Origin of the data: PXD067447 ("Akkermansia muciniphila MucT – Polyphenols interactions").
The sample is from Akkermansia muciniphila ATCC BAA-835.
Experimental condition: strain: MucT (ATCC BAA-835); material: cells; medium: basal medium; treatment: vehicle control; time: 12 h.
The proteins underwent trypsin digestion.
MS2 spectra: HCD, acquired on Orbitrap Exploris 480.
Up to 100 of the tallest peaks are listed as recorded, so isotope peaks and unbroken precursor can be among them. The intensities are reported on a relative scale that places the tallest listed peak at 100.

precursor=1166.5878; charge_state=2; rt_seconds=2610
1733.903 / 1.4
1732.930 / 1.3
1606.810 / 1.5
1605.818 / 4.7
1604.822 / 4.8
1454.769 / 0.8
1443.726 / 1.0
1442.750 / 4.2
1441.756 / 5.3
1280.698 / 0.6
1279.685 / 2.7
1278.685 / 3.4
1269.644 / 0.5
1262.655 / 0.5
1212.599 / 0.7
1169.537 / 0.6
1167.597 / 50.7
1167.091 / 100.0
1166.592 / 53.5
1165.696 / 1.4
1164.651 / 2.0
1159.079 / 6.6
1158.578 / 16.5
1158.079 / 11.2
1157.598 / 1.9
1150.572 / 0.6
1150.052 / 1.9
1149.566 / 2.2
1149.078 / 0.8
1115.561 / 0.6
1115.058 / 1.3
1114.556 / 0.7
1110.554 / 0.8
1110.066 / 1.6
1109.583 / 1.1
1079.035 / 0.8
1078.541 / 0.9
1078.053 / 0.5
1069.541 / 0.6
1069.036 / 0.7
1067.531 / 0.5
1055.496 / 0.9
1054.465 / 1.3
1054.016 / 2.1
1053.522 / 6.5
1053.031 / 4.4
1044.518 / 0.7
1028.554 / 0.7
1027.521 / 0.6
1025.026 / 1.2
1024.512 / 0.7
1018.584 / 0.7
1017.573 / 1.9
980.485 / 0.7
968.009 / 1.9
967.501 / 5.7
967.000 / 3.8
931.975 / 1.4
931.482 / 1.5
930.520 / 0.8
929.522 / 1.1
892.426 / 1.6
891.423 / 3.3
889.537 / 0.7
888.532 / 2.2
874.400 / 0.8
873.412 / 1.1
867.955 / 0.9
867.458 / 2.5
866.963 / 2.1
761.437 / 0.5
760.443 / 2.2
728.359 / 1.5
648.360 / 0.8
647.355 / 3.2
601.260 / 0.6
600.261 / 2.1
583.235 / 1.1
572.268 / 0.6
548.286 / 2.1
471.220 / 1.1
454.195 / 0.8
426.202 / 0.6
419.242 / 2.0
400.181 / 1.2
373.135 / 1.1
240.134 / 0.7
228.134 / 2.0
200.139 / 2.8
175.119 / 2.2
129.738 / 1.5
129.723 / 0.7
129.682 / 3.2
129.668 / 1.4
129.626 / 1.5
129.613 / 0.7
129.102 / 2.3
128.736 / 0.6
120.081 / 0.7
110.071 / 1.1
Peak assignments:
175.119 → y1
419.242 → y3
548.286 → y4
647.355 → y5
760.443 → y6
888.532 → y7
1017.573 → y8
1164.651 → y9
1278.685 → y10
1441.756 → y11
1604.822 → y12
1732.930 → y13
866.963 → y13^2+
931.482 → y14^2+
967.000 → y15^2+
1024.512 → y16^2+
1053.031 → y17^2+
1109.583 → y18^2+
228.134 → b2
400.181 → b4
471.220 → b5
600.261 → b6
728.359 → b7
891.423 → b8
1054.465 → b9
1044.518 → y17-NH3^2+
454.195 → b5-NH3
583.235 → b6-NH3
873.412 → b8-H2O
874.400 → b8-NH3
200.139 → a2
572.268 → a6
1157.598 → precursor-H2O^2+
1158.079 → precursor-NH3^2+
1166.592 → precursor^2+
373.135 → int(GDAE)
120.081 → imm(F)
601.260 → b6 iso1
648.360 → y5 iso1
867.458 → y13^2+ iso1
867.955 → y13^2+ iso2
889.537 → y7 iso1
892.426 → b8 iso1
967.501 → y15^2+ iso1
968.009 → y15^2+ iso2
1018.584 → y8 iso1
1158.578 → precursor-NH3^2+ iso1
1159.079 → precursor-NH3^2+ iso2
1167.091 → precursor^2+ iso1
1167.597 → precursor^2+ iso2
1279.685 → y10 iso1
1280.698 → y10 iso2
1442.750 → y11 iso1
1605.818 → y12 iso1
1606.810 → y12 iso2
Peptide: NIGDAEKYYNFEKIVEMIR
Posterior probability: 99%
Molecular formula: C105H162N26O32S | Monoisotopic mass: 2331.1569 Da | Precursor error: +1.8 ppm | Bond coverage: 17 of 18 | From protein: alpha-L-fucosidase (Amuc_0392, B2UNB9) | Residues: 219-237 | Taxon: Akkermansia muciniphila